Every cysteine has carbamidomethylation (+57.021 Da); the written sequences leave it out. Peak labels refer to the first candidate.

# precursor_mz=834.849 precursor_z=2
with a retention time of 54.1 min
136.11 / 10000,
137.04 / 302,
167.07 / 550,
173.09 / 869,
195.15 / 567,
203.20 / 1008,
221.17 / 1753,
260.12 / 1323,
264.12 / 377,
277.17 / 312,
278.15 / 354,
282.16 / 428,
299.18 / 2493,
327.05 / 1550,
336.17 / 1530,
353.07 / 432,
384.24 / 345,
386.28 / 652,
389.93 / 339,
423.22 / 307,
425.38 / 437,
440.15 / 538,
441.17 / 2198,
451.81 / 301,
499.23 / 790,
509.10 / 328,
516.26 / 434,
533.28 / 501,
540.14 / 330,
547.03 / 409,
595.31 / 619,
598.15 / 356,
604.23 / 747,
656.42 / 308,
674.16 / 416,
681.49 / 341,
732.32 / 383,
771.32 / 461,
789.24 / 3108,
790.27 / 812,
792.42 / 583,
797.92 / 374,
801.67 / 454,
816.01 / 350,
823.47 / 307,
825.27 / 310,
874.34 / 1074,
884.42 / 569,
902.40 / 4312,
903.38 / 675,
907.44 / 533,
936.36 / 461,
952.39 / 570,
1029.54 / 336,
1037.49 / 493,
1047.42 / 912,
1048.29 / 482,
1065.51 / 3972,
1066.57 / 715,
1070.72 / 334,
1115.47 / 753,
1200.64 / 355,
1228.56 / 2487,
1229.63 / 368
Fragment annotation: 221.17 -> y2; 278.15 -> y3; 441.17 -> y4; 604.23 -> y5; 195.15 -> b2; 282.16 -> b3; 353.07 -> b4; 440.15 -> b5; 674.16 -> b7; 789.24 -> b8; 902.40 -> b9; 1065.51 -> b10; 1228.56 -> b11; 203.20 -> y2-H2O; 260.12 -> y3-H2O; 264.12 -> b3-H2O; 336.17 -> b4-NH3; 656.42 -> b7-H2O; 771.32 -> b8-H2O; 884.42 -> b9-H2O; 1047.42 -> b10-H2O; 167.07 -> a2; 499.23 -> a6; 874.34 -> a9; 1037.49 -> a10; 136.11 -> immonium Y; 790.27 -> b8 13C; 903.38 -> b9 13C; 1048.29 -> b10-H2O 13C; 1066.57 -> b10 13C
Ranking: {"GHSASSFDIYYYGDS": "high"}
Modified residues: none | Formula: C75H97N17O27 | Monoisotopic mass: 1667.6740 Da | Backbone bonds with an ion: 11 of 14 | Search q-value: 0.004 | Peptide ends: one end was not made by the enzyme | Order not shown by the fragments: G1-H2, S6-F7, D14-S15

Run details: Organism: Sus scrofa domesticus. Experimental condition: strain: Duroc; material: seminal plasma extracellular vesicles; method: nano-LC C18, Orbitrap Fusion Lumos, positive mode, data-dependent acquisition. Protein cleavage by trypsin. Ions fragmented via HCD. Low-resolution MS/MS; allow 0.5 m/z on fragment masses.